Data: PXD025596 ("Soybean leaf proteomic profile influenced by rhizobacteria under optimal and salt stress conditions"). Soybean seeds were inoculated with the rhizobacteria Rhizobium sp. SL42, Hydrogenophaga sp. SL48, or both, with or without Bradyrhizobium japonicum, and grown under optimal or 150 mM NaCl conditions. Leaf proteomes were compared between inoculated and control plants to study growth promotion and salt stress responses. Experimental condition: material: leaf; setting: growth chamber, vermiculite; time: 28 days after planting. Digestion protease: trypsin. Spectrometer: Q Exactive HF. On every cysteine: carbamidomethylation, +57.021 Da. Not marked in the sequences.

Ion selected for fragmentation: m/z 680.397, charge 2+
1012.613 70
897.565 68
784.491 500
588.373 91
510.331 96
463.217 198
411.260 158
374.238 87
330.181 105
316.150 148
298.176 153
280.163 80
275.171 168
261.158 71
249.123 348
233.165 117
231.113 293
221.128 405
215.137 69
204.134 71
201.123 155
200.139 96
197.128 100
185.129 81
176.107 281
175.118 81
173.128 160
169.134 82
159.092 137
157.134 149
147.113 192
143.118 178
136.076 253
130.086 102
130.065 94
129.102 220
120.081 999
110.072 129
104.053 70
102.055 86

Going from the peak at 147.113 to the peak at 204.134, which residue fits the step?
They sit 57.021 apart, and that matches glycine (G) (residue mass 57.021).

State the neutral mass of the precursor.
M = (m/z − 1.00728) × 2 = 1358.779 Da.

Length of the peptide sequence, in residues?
Peptide length = 13 residues.

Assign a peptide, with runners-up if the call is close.
1. FTVDIPVTLVAGK, near certain

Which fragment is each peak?
120.08: immonium F, 129.10: y1-H2O+, 130.09: y1-NH3+, 147.11: y1+, 169.13: internal PV-CO, 173.13: internal TV-CO, 197.13: internal PV, 201.12: internal TV, 204.13: y2+, 215.14: internal TL, 221.13: a2+, 231.11: b2-H2O+, 249.12: b2+, 275.17: y3+, 280.16: internal PVT-H2O, 298.18: internal PVT, 316.15: internal TVD, 330.18: b3-H2O+, 374.24: y4+, 411.26: internal IPVT, 463.22: b4+, 510.33: internal PVTLV, 588.37: y6+, 784.49: y8+, 1012.61: y10+

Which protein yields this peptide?
Beta-galactosidase (LOC100820539, I1LTJ5), residues 525 to 537; it is shared, with other genes numbering 1.